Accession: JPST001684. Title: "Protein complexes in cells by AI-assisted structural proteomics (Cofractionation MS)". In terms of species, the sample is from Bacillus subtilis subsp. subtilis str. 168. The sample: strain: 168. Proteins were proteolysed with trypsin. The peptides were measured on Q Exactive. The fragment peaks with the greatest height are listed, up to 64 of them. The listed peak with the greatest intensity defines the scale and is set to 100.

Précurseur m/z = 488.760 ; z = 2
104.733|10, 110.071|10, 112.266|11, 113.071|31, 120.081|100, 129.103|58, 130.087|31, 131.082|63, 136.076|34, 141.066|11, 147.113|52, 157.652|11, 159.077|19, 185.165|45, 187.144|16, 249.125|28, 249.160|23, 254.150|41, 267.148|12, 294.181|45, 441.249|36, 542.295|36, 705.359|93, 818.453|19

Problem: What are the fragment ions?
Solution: Imm-F (120.081) | y1-H2O (129.103) | y1-NH3 (130.087) | a2 (131.082) | Imm-Y (136.076) | b2-H2O (141.066) | y1 (147.113) | b2 (159.077) | internal TF (249.125) | b3-H2O (254.150) | y2 (294.181) | y3 (441.249) | y4 (542.295) | y5 (705.359) | y6 (818.453)

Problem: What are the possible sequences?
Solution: GTIYTFFK, 0.99

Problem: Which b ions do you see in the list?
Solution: b2.